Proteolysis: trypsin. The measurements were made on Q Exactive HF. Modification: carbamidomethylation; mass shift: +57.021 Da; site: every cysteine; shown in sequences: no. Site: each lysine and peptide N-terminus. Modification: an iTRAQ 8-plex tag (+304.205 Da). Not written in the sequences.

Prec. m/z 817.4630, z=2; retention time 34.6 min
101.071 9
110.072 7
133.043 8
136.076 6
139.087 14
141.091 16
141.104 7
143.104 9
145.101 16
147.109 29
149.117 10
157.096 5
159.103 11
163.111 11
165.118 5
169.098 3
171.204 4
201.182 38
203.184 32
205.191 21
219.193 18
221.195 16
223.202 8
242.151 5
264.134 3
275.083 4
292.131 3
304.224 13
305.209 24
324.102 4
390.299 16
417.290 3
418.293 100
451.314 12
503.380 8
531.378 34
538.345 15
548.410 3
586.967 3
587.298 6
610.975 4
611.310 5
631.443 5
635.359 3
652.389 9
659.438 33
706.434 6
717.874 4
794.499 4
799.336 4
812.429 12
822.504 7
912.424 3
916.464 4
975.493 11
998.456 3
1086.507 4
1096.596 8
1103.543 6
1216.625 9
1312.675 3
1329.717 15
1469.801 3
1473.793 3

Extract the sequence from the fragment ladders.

The neutral mass of the precursor (m/z 817.4630, 2+) is 1632.911 Da.

y ions in order from the C-terminus, measured from water plus a proton (19.018):
y1 451.314: +432.296 = K(+304.21)
y2 538.345: +87.031 = S
y3 652.389: +114.044 = N
y4 812.429: +160.040 = C(+57.02)
y5 975.493: +163.064 = Y
y6 1103.543: +128.050 = Q
y7 1216.625: +113.082 = L/I
What is left from the last y ion to MH+: 417.29 = L/I with the terminal +304.21

Stepping through the b ions from the N-terminus, beginning from a proton (1.007):
b1 418.293: +417.286 = L/I with the terminal +304.21
b2 531.378: +113.085 = L/I
b3 659.438: +128.060 = Q
b4 822.504: +163.066 = Y
b6 1096.596: +274.092 = perhaps C(+57.02) + N (order unknown)
Delta (MH+ - H2O - last b): 519.31 = an open gap

Assigned peptide LIQYCNSK, theoretical mass 1632.912 Da. The masses do not tell L from I, so that choice is not read from the ladders.

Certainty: almost certain, 99%
Assignments: 451.31 y(1); 538.35 y(2); 652.39 y(3); 812.43 y(4); 975.49 y(5); 1103.54 y(6); 1216.63 y(7); 418.29 b(1); 531.38 b(2); 659.44 b(3); 822.50 b(4); 1096.60 b(6); 635.36 y(3)-NH3; 1086.51 y(6)-NH3; 390.30 a(1); 503.38 a(2); 631.44 a(3); 242.15 int IQ; 264.13 int QY-CO; 275.08 int CN; 292.13 int QY; 324.10 int YC; 101.07 immonium Q; 133.04 immonium C(cam); 136.08 immonium Y